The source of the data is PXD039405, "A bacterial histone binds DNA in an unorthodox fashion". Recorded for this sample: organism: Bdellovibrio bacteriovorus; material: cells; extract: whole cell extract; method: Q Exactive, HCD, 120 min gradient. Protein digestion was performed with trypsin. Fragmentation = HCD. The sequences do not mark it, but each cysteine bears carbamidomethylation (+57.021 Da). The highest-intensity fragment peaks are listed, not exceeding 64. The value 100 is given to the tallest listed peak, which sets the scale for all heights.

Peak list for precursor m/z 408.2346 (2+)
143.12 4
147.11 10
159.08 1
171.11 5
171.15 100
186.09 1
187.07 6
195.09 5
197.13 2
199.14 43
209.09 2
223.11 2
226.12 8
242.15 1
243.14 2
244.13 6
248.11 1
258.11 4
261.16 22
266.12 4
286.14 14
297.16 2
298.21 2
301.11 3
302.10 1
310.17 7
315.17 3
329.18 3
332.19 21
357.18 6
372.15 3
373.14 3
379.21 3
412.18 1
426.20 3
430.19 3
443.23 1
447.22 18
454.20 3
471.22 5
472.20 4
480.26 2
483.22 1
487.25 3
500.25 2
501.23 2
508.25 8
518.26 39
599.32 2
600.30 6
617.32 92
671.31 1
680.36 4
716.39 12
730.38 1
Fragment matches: 147.11 (y1); 261.16 (y2); 332.19 (y3); 447.22 (y4); 518.26 (y5); 617.32 (y6); 716.39 (y7); 199.14 (b2); 298.21 (b3); 243.14 (y2-H2O); 244.13 (y2-NH3); 315.17 (y3-NH3); 430.19 (y4-NH3); 500.25 (y5-H2O); 501.23 (y5-NH3); 599.32 (y6-H2O); 600.30 (y6-NH3); 171.15 (a2); 143.12 (internal-VA-CO); 159.08 (internal-AD-CO); 171.11 (internal-VA); 186.09 (internal-AN); 187.07 (internal-AD); 258.11 (internal-ADA); 286.14 (internal-VAD); 301.11 (internal-DAN); 357.18 (internal-VADA); 372.15 (internal-ADAN)
Top hit: VVVADANK
Match confidence: confident
Could also be: none in contention
Mass error: -0.3 ppm
Explained intensity: 84%
Cleavages seen: 7 of 7